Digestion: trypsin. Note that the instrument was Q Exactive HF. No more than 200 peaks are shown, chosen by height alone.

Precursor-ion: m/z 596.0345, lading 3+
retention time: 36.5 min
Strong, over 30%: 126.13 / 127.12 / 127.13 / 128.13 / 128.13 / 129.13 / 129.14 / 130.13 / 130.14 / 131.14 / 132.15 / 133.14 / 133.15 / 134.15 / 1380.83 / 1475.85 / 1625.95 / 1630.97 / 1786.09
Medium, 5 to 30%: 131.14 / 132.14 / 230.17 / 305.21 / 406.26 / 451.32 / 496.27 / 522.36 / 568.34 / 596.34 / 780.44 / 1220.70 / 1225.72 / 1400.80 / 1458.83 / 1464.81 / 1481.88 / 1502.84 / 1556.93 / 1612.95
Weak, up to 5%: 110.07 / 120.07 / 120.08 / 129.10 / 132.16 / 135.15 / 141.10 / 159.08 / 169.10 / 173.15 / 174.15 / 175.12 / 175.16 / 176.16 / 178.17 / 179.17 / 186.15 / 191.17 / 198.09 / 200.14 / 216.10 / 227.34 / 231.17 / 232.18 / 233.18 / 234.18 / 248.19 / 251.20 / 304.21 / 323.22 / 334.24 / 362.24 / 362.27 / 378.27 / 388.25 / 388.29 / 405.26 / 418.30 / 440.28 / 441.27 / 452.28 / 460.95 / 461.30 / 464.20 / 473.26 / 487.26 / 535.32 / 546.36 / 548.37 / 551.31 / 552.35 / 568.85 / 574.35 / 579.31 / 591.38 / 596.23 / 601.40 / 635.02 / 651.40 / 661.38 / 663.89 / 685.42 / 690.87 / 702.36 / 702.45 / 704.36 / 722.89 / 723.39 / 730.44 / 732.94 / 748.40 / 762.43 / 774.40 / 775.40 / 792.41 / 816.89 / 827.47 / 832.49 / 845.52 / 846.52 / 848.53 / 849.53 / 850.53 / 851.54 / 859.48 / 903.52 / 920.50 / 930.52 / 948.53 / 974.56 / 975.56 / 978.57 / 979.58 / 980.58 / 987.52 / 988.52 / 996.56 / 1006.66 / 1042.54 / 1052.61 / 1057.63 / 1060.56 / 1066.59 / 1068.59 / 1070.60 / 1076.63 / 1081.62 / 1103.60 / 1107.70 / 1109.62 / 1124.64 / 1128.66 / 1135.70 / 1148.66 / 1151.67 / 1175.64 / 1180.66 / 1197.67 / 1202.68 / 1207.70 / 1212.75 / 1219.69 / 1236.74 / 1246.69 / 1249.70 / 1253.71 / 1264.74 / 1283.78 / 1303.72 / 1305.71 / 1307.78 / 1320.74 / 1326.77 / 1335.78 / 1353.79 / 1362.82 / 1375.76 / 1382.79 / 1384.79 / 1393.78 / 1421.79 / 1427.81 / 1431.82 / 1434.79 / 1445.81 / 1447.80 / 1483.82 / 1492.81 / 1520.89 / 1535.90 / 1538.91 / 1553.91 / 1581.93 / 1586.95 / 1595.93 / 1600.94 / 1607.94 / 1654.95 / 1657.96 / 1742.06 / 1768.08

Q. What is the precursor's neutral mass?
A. Result 1785.082 Da; calc: (m/z − 1.00728) × 3.

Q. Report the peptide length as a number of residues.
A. Length: 8 residues.

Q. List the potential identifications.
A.
1. (tmtpro)-TPAK(tmtpro)EEAK(tmtpro) - almost certain, 99%

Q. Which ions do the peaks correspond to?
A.
126.13 reporter ion
127.12 reporter ion
127.13 reporter ion
128.13 reporter ion
128.13 reporter ion
129.13 reporter ion
129.14 reporter ion
130.13 reporter ion
130.14 reporter ion
131.14 reporter ion
131.14 reporter ion
132.14 reporter ion
132.15 reporter ion
133.14 reporter ion
133.15 reporter ion
134.15 reporter ion
135.15 reporter ion
305.21 cleaved tag
378.27 a1
406.26 b1
451.32 y1
460.95 y7+++
522.36 y2
546.36 a3
574.35 b3
651.40 y3
762.43 y4-H2O
780.44 y4
1006.66 b4
1107.70 a5
1135.70 b5
1212.75 y5
1236.74 a6
1264.74 b6
1283.78 y6
1307.78 a7
1335.78 b7
1362.82 y7-H2O
1380.83 y7
1786.09 parent